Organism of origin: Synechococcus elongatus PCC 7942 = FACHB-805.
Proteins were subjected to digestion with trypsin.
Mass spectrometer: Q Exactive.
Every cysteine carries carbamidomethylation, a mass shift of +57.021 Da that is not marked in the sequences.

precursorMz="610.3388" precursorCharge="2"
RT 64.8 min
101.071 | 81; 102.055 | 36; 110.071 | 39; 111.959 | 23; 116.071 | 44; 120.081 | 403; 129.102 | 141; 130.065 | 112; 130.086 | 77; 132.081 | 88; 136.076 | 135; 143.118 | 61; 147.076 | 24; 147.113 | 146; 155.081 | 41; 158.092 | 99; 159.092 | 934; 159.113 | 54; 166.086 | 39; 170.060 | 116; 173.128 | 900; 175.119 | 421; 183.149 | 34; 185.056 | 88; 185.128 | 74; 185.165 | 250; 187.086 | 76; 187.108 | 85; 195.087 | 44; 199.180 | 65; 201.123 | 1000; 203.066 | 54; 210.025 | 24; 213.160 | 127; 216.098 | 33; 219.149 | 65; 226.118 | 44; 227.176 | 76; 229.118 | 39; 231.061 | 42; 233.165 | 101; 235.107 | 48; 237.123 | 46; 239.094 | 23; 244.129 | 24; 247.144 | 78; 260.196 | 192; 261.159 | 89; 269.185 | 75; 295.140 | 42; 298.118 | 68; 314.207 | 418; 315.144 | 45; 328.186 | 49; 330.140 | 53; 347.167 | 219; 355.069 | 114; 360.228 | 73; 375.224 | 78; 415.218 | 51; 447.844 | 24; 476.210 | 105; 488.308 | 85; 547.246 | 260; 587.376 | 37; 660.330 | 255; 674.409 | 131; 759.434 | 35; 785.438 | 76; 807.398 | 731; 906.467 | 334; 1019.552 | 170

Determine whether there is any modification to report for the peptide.
No, nothing to report.

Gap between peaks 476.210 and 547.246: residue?
The gap equals 71.036 and corresponds to alanine (A), which has a residue mass of 71.037.

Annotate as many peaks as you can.
175.12 → y1 +R
347.17 → y3 +GD
476.21 → y4 +E
547.25 → y5 +A
660.33 → y6 +L
807.40 → y7 +F
906.47 → y8 +V
1019.55 → y9 +L
201.12 → b2 +SL
314.21 → b3 +L
158.09 → y1-NH3
330.14 → y3-NH3
173.13 → a2
185.13 → int(LA)
185.17 → int(LV-CO)
199.18 → int(LL-CO)
213.16 → int(LV)
219.15 → int(VF-CO)
227.18 → int(LL)
233.17 → int(FL-CO)
247.14 → int(VF)
261.16 → int(FL)
360.23 → int(LVF)
102.06 → immonium E
120.08 → immonium F

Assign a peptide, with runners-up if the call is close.
SLLVFLAEGDR
Posterior probability: 99%
Other contenders: none in contention

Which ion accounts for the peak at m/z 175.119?
That peak, m/z 175.119, is y1: the last residue (R), charge 1+.

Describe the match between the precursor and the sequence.
Calculated m/z 610.3377 implies an error of +1.8 ppm.